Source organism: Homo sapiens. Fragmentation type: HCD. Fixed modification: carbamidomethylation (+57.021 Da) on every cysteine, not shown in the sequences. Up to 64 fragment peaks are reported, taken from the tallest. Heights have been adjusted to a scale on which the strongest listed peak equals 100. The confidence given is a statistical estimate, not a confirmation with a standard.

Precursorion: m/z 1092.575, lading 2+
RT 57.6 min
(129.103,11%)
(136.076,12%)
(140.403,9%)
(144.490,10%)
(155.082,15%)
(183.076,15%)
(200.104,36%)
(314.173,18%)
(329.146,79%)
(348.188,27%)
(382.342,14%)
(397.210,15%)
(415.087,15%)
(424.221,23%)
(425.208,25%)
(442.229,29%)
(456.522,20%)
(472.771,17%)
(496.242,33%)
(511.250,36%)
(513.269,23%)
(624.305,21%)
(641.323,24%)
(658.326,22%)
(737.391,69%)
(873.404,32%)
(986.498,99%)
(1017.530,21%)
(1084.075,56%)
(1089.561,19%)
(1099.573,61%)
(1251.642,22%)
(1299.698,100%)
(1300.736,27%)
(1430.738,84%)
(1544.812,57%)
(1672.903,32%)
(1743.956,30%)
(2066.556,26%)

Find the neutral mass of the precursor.
It is 2183.135 Da, since (m/z − 1.00728) × 2 gives that value.

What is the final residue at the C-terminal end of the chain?
Lysine [K].

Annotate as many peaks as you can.
y(3) = 348.188, y(4) = 511.250, y(5) = 658.326, y(7) = 873.404, y(8) = 986.498, y(9) = 1099.573, y(11) = 1299.698, y(12) = 1430.738, b(2) = 200.104, b(3) = 329.146, b(4) = 442.229, b(5) = 513.269, b(6) = 641.323, y(1)-H2O = 129.103, b(2)-NH3 = 183.076, b(4)-H2O = 424.221, b(4)-NH3 = 425.208, b(5)-NH3 = 496.242, b(6)-NH3 = 624.305, b(7)-NH3 = 737.391, prec-NH3^2 = 1084.075, int. AEI = 314.173, immonium Y = 136.076

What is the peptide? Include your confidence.
1. QAEIAQLMSLIINTFYSNK	99%